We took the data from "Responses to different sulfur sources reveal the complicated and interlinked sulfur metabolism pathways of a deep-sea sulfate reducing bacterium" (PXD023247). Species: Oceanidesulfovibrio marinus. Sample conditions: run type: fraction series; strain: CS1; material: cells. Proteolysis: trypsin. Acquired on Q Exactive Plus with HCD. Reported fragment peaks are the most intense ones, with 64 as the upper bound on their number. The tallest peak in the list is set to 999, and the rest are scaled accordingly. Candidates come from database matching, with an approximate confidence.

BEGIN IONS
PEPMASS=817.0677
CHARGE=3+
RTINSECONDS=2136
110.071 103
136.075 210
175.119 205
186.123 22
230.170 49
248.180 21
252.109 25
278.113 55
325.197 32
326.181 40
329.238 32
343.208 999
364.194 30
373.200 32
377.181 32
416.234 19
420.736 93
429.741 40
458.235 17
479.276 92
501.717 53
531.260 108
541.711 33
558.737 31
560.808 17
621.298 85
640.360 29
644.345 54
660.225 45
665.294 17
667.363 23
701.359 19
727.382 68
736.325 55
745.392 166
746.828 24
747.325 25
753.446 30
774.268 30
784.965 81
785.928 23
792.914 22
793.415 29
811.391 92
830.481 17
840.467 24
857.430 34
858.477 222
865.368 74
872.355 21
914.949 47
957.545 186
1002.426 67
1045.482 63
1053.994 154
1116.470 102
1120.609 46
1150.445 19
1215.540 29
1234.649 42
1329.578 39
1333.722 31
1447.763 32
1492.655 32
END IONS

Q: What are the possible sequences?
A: (+229.16)-GEDLTIVYNVNHEDYDPAR (firm, 99%)

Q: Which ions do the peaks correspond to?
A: 110.071 H immonium, 136.075 Y immonium, 175.119 y1, 230.170 whole tag, 252.109 int(NH), 278.113 int(YN), 325.197 y3-H2O, 326.181 y3-NH3, 343.208 y3, 377.181 int(VYN), 416.234 b2, 458.235 y4, 501.717 y8++, 531.260 b3, 558.737 y9++, 621.298 y5, 644.345 b4, 665.294 y11++, 727.382 b5-H2O, 736.325 y6, 745.392 b5, 746.828 y12++, 747.325 y12++ isotope, 792.914 b12++, 793.415 b12++ isotope, 811.391 prec-NH3+++, 830.481 a6, 840.467 b6-H2O, 857.430 b13++, 858.477 b6, 865.368 y7, 914.949 b14++, 957.545 b7, 1002.426 y8, 1045.482 b16-NH3++, 1053.994 b16++, 1116.470 y9, 1120.609 b8, 1215.540 y10, 1234.649 b9, 1329.578 y11, 1333.722 b10, 1447.763 b11, 1492.655 y12

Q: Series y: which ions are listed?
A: y1, y3, y4, y5, y6, y7, y8, y9, y10, y11 and y12.

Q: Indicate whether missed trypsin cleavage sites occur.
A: Missed sites: 0.

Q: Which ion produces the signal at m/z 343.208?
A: m/z 343.208 is due to y3, that is, the last 3 residues (PAR), charge 1+.

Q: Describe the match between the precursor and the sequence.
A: Since the calculated m/z is 817.0660, the error works out to +2.1 ppm.